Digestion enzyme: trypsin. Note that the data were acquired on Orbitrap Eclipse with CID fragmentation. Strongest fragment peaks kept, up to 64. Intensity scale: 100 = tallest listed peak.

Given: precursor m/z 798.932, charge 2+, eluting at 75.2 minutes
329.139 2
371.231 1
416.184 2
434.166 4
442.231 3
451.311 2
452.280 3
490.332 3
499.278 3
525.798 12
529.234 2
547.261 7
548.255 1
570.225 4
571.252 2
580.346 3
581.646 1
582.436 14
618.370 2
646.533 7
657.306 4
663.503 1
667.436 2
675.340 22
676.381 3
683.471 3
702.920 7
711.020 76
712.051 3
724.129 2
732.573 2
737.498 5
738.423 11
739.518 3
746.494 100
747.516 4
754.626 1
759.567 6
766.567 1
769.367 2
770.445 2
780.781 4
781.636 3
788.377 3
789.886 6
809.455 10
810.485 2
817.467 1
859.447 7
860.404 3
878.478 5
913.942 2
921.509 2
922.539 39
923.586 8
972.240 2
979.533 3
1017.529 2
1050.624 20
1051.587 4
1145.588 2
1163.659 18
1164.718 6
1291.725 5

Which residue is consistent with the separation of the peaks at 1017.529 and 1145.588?
Spacing 128.059 -> glutamine (Q), residue mass 128.059.

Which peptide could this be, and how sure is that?
[+304.2071]-FQSAAIGALQEAS
Assignment confidence: 0.99

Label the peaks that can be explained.
y5 at 547.261, y7 at 675.340, y9 at 859.447, y11 at 1017.529, y12 at 1145.588, b1 at 452.280, b2 at 580.346, b4 at 738.423, b5 at 809.455, b6 at 922.539, b7 at 979.533, b8 at 1050.624, b9 at 1163.659, b10 at 1291.725, y4-18 at 416.184, y7-18 at 657.306, internal ALQE at 442.231, y5 iso1 at 548.255

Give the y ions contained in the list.
y5, y7, y9, y11 and y12.

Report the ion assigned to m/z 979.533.
The annotation at m/z 979.533 is b7, which stands for the first 7 residues (FQSAAIG), charge 1+.

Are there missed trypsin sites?
Zero missed sites.

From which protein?
Histone H3.3 (H3-3A, P84243), residues 85 to 97; the same sequence is also encoded elsewhere (other genes: 2).